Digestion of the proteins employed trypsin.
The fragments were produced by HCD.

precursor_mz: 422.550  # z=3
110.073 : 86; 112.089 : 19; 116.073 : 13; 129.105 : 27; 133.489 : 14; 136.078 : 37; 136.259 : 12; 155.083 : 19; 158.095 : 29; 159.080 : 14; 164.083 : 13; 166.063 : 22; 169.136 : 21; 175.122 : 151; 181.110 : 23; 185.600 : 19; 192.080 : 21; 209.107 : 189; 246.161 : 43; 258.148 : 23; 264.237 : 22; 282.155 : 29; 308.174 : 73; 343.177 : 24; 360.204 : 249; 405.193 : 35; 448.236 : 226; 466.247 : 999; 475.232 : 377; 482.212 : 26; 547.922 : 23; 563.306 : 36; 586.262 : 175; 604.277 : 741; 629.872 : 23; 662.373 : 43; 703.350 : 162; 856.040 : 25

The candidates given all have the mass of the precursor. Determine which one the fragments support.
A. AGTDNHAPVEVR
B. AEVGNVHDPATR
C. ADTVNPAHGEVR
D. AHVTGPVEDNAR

The answer is D. Tally of matched b and y ions: 1 for A, 1 for B, 1 for C and 11 for D.

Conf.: 99%
Fragment matches:
466.247  b5
604.277  y5
475.232  y4
360.204  y3
448.236  b5-H2O
209.107  b2
586.262  y5-H2O
703.350  y6
175.122  y1
110.073  H immonium
308.174  b3
662.373  b7
246.161  y2
563.306  b6
282.155  b6 2+
158.095  y1-NH3
343.177  y3-NH3
258.148  internal VTG
181.110  a2
112.089  R-NH3 immonium
155.083  internal GP
159.080  internal TG